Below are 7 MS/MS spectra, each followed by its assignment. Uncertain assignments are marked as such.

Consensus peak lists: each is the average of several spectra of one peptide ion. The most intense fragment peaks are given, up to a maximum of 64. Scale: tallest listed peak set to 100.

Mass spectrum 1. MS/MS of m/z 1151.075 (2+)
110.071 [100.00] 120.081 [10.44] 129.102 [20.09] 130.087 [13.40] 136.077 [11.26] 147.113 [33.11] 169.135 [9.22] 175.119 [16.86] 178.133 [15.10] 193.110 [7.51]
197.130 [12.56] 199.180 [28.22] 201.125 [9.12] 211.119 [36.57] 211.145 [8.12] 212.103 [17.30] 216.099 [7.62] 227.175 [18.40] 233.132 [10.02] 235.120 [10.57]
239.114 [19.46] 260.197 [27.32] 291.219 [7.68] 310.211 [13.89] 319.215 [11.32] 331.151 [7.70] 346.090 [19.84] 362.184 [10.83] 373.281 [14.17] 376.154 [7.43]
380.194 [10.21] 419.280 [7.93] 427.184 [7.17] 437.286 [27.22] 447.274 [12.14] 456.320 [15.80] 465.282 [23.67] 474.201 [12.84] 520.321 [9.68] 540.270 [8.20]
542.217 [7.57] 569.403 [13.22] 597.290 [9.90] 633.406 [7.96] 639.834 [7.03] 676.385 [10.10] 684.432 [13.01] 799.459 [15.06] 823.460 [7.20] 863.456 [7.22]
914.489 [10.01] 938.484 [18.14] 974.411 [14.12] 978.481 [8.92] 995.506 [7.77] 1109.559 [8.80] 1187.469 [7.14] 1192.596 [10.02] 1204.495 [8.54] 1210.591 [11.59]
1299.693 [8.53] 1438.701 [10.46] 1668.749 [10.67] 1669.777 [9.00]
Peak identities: {"y1 +K": 147.113, "y2 +I": 260.197, "y3 +L": 373.281, "y4 +M[Oxidation]": 520.321, "y5 +I": 633.406, "y7 +N[Deamidated]D": 863.456, "y8 +D": 978.481, "y10 +TL": 1192.596, "b2 +II": 227.175, "b4 +TH": 465.282, "b6 +PN": 676.385, "b7 +F": 823.460, "b8 +N[Deamidated]": 938.484, "b9 +G": 995.506, "b10 +N": 1109.559, "b11 +T": 1210.591, "b13 +LD": 1438.701, "b15 +N[Deamidated]D": 1668.749, "y1-H2O": 129.102, "y1-NH3": 130.087, "y4-CH4SO": 456.320, "y5-CH4SO": 569.403, "y6-CH4SO": 684.432, "y7-CH4SO": 799.459, "y8-CH4SO": 914.489, "y12-CH4SO": 1299.693, "b3-H2O": 310.211, "b4-H2O": 447.274, "b11-NH3++": 597.290, "a2": 199.180, "a4": 437.286, "internal TH-CO": 211.119, "internal PN": 212.103, "internal NT": 216.099, "internal HP": 235.120, "internal TH": 239.114, "internal DN[Deamidated]D": 346.090, "internal DIM[Oxidation]": 376.154, "internal PNFN[Deamidated]": 474.201, "imm. H": 110.071, "imm. F": 120.081, "b15 isotope": 1669.777}
Best match: IITHPNFN[Deamidated]GNTLDN[Deamidated]DIM[Oxidation]LIK
Certainty: 0.95
Stretches of unproven order: T3-H4, P5-N6, N14-D15

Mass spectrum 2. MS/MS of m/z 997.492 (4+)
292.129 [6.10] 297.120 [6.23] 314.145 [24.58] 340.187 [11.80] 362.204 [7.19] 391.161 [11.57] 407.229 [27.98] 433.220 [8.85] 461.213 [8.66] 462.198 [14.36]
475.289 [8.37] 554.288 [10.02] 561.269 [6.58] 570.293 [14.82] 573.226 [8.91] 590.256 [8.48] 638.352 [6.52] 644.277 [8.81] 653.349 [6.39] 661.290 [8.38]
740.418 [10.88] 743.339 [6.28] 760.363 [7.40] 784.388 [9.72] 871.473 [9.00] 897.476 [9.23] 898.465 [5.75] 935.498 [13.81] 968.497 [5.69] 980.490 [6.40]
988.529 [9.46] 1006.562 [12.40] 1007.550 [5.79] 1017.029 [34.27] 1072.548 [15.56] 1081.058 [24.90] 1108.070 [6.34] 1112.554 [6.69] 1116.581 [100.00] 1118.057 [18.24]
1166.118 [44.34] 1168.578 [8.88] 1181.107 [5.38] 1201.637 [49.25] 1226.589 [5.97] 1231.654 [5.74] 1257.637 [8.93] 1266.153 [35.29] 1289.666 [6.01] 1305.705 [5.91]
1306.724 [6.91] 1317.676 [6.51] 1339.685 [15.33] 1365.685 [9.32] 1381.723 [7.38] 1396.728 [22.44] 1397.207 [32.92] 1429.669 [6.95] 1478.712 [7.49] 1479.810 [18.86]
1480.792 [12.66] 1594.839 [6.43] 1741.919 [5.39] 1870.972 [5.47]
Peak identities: {"y3 +PYK": 407.229, "y4 +Y": 570.293, "y6 +DV": 784.388, "y7 +I": 897.476, "y10 +GDV": 1168.578, "y12 +NM[Oxidation]": 1429.669, "b14": 1478.712, "y12-CH4SO": 1365.685, "y7 isotope": 898.465}
Best match: IAPIFFNTMEDAGALPIEVDVSNLNM[Oxidation]GDVIDVYPYK
Certainty: 0.55

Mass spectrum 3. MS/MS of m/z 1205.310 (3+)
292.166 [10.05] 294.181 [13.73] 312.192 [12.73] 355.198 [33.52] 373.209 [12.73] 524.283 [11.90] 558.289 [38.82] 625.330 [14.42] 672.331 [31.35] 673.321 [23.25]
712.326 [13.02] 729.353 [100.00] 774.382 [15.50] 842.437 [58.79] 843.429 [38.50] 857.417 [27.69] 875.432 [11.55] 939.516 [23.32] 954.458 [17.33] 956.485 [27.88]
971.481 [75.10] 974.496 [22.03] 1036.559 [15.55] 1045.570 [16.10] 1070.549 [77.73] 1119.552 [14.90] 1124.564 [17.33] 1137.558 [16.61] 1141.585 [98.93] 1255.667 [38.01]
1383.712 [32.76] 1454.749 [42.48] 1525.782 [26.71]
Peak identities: {"y3 +EPK": 373.209, "y5 +GQ": 558.289, "y6 +N": 672.331, "y7 +G": 729.353, "y8 +L": 842.437, "y9 +E": 971.481, "y10 +V": 1070.549, "y11 +A": 1141.585, "y13 +EI": 1383.712, "y14 +A": 1454.749, "y15 +A": 1525.782, "b8": 774.382, "b9 +T": 875.432, "b10 +V": 974.496, "b11 +Y": 1137.558, "y3-H2O": 355.198, "y7-NH3": 712.326, "y9-NH3": 954.458, "y11-NH3": 1124.564, "b6-H2O": 524.283, "b7-H2O": 625.330, "b9-H2O": 857.417, "b10-H2O": 956.485, "b11-H2O": 1119.552, "b20-NH3++": 1036.559, "internal YK": 292.166, "internal PIT-H2O": 294.181, "internal PIT": 312.192, "y8 isotope": 843.429}
Best match: IAAGTQTMTVYKPITLLANTAAEIAVELGNGQEPK
Certainty: 0.90
Protein's organism: Escherichia coli
Stretches of unproven order: I1-M8, K12-T20, E23-I24, G31-Q32, E33-K35

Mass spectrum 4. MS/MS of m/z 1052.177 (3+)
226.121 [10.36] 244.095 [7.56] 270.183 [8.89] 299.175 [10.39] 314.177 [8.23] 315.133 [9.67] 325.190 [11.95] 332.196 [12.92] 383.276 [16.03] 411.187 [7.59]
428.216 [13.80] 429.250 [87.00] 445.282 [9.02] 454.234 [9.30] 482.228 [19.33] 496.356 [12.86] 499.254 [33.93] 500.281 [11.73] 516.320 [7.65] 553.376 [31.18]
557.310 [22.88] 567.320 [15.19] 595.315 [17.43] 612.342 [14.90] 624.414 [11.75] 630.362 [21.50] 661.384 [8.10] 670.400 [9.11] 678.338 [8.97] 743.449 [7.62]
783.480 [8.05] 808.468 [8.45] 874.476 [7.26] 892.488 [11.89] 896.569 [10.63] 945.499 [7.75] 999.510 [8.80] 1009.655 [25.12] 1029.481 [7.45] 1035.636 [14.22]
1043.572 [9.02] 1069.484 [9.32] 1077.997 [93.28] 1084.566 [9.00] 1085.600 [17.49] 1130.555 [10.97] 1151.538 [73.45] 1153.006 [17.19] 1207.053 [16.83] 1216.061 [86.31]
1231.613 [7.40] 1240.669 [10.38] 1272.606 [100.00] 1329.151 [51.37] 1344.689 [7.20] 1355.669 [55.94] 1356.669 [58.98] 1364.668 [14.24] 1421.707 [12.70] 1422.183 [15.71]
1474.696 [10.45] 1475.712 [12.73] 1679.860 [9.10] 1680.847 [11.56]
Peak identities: {"y8": 999.510, "y9 +M": 1130.555, "y11 +PQ": 1355.669, "y11++": 678.338, "y14 +PNI": 1679.860, "b13": 1344.689, "b14 +M": 1475.712, "y11 isotope": 1356.669, "y14 isotope": 1680.847}
Best match: IAATMDN[Deamidated]AQKGEIMPNIPQMSAFWYAVR
Certainty: 0.60

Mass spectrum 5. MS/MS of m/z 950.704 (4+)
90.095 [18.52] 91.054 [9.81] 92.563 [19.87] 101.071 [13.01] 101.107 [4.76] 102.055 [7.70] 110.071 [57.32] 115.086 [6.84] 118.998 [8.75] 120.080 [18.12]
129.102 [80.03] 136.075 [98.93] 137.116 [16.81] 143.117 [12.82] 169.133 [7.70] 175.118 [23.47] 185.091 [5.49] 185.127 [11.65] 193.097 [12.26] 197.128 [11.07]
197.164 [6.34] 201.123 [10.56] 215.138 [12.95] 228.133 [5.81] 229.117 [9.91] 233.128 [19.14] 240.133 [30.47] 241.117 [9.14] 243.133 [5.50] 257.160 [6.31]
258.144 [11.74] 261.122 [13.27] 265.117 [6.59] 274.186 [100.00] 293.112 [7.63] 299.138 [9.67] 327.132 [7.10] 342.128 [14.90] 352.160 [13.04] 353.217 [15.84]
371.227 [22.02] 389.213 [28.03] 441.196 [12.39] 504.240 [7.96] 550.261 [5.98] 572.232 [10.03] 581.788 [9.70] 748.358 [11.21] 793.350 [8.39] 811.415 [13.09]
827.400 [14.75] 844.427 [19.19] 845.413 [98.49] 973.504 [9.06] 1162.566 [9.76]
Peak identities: {"y1 +R": 175.118, "y2 +V": 274.186, "y3 +D": 389.213, "y4 +N[Deamidated]": 504.240, "y6 +PF": 748.358, "y7 +P": 845.413, "y8 +K": 973.504, "b2 +KE": 258.144, "b3 +I": 371.227, "b7": 811.415, "b10 +HVD": 1162.566, "b10++": 581.788, "y2-NH3": 257.160, "y7-H2O": 827.400, "b2-H2O": 240.133, "b2-NH3": 241.117, "b3-H2O": 353.217, "a1": 101.107, "internal EV-CO": 201.123, "internal EI-CO": 215.138, "internal IN": 228.133, "internal EV": 229.117, "internal PY-CO": 233.128, "internal EI": 243.133, "internal PY": 261.122, "internal TY": 265.117, "internal YE": 293.112, "internal YY-CO": 299.138, "internal YY": 327.132, "internal PDE": 342.128, "internal HVD": 352.160, "internal PDEV": 441.196, "internal PPFN[Deamidated]D": 572.232, "imm. Q": 101.071, "imm. E": 102.055, "imm. H": 110.071, "imm. F": 120.080, "imm. Y": 136.075}
Best match: KEIPDEVHVDPYLCTYYYEINNQKPPFN[Deamidated]DVR
Certainty: 0.90
Protein's organism: Escherichia coli
Stretches of unproven order: K1-E2, P4-V7, H8-D10, P11-Q23, P26-F27

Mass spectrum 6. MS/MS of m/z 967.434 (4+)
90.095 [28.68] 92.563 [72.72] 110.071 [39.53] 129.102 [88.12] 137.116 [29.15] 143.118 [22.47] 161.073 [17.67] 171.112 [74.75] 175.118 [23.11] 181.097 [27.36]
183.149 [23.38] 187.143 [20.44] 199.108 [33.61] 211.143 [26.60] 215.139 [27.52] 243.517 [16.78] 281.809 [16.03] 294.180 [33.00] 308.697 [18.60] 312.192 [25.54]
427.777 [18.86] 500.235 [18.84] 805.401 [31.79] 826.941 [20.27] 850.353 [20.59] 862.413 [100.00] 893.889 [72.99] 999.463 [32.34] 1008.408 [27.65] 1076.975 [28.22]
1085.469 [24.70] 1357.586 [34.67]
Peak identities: {"y1 +R": 175.118, "y7": 805.401, "y8 +G": 862.413, "y9 +H": 999.463, "y9++": 500.235, "y16++": 893.889, "y18++ +TQ": 1008.408, "y20++ +PG": 1085.469, "b2 +IP": 211.143, "b3 +T": 312.192, "y20-NH3++": 1076.975, "b3-H2O": 294.180, "a2": 183.149, "internal PT-CO": 171.112, "internal PT-H2O": 181.097, "internal TL-CO": 187.143, "internal PT": 199.108, "internal TL": 215.139, "imm. H": 110.071}
Best match: IPTLEEC[Carbamidomethyl]DVCHGSGAKPGTQPQTC[Carbamidomethyl]PTCHGSGQVQMR
Certainty: 0.90
Protein's organism: Escherichia coli
Stretches of unproven order: I1-P2, L4-K16, P17-G18, T19-Q20, P21-C27, S30-M35

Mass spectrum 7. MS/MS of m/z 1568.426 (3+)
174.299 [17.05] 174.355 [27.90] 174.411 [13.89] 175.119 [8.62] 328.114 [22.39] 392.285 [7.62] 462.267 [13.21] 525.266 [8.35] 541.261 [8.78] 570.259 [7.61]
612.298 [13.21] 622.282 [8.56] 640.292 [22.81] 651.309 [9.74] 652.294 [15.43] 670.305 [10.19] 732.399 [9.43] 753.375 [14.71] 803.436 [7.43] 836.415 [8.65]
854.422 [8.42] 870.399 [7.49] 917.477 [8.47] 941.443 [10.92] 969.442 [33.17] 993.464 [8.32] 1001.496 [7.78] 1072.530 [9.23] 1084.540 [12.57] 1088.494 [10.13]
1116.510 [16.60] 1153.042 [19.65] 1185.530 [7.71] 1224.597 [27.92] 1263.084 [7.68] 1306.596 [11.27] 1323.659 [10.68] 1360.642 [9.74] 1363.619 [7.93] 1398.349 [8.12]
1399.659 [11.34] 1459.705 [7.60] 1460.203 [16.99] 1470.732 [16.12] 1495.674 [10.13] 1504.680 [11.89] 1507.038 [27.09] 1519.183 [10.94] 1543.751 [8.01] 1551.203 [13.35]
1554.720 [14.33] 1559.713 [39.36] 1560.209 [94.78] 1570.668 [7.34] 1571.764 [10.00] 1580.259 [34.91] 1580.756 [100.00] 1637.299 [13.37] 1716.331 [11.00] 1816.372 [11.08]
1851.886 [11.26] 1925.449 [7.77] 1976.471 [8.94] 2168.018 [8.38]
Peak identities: {"y1 +R": 175.119, "y4 +SVT": 462.267, "y7 +GNV": 732.399, "y8 +A": 803.436, "y9 +N": 917.477, "y12 +GSY": 1224.597, "y13 +V": 1323.659, "y14 +F": 1470.732, "y27++": 1460.203, "y30++ +PGS": 1580.756, "y31++ +L": 1637.299, "y33++ +SA": 1716.331, "y35++ +AE": 1816.372, "y36++ +A": 1851.886, "y44+++": 1507.038, "b7": 640.292, "b8 +L": 753.375, "b9 +T": 854.422, "b10 +F": 1001.496, "b11 +A": 1072.530, "b16": 1543.751, "y30-H2O++": 1571.764, "b7-H2O": 622.282, "b9-H2O": 836.415, "a7": 612.298, "internal PDD": 328.114}
Best match: IAPDDGALTFAAESALPGSPTHISTDHQ[Deamidated]GQFVFVGSYNAGNVSVTR
Certainty: 0.45
Competing matches: IAPDDGALTFAAESALPGSPTHISTDHQGQ[Deamidated]FVFVGSYNAGNVSVTR, probability 0.45
The site of the modification is ambiguous.
Protein's organism: Escherichia coli

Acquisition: Sample species: Escherichia coli. Acquired with HCD fragmentation.